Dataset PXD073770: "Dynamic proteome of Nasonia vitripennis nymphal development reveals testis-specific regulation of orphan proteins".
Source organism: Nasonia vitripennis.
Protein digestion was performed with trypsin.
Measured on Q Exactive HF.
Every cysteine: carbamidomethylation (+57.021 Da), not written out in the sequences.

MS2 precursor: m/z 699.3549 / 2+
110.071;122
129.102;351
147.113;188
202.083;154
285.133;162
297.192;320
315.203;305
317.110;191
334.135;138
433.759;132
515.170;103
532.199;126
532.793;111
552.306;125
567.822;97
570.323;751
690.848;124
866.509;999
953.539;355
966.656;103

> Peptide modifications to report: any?
Negative.

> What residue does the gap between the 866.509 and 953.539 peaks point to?
Gap 87.030: serine (S), residue mass 87.032.

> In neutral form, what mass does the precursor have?
In daltons, 1396.695, from (m/z − 1.00728) × 2.

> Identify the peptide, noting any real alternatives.
1. SNDQSPAKPASPAK: 0.99

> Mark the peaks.
| m/z | ion |
|---|---|
| 129.102 | y1-H2O |
| 147.113 | y1 |
| 202.083 | b2 |
| 297.192 | y3-H2O |
| 315.203 | y3 |
| 317.110 | b3 |
| 433.759 | y9++ |
| 515.170 | b5-NH3 |
| 532.199 | b5 |
| 532.793 | y11-NH3++ |
| 552.306 | y6-H2O |
| 570.323 | y6 |
| 690.848 | parent-NH3++ |
| 866.509 | y9 |
| 953.539 | y10 |

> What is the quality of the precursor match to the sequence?
Compared with the calculated m/z (699.3546), the error amounts to +0.4 ppm.

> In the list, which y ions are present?
y1, y3, y6, y9 and y10.